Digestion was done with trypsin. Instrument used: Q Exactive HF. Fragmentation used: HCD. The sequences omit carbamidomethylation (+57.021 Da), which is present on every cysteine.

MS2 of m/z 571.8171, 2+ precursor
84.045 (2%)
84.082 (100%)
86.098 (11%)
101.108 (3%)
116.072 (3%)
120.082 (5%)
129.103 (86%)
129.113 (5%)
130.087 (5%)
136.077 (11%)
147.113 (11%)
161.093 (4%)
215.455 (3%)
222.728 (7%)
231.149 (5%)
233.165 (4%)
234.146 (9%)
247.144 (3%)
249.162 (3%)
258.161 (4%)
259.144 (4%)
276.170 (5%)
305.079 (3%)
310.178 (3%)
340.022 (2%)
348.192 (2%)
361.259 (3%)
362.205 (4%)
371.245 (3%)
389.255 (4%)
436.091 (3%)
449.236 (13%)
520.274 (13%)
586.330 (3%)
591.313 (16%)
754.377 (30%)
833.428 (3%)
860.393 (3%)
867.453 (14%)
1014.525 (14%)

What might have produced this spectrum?
- KFIYAASQSK: 99%

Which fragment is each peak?
y1 = 147.113, y2 = 234.146, y3 = 362.205, y4 = 449.236, y5 = 520.274, y6 = 591.313, y7 = 754.377, y8 = 867.453, y9 = 1014.525, b2 = 276.170, b3 = 389.255, y1-H2O = 129.103, y1-NH3 = 130.087, b2-H2O = 258.161, b2-NH3 = 259.144, b3-H2O = 371.245, a1 = 101.108, a3 = 361.259, internal-IYA = 348.192, Q-NH3 immonium = 84.045, K-NH3 immonium = 84.082, L/I immonium = 86.098, F immonium = 120.082, Y immonium = 136.077

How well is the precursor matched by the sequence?
The theoretical value, m/z 571.8139, yields a relative error of +5.7 ppm.

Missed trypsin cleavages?
missed=1; after K1.

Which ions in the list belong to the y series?
y1, y2, y3, y4, y5, y6, y7, y8 and y9.

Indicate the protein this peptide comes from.
Adenylyl cyclase-associated protein (SMACR_01847, A0A8S9A8E0), residues 112 to 121.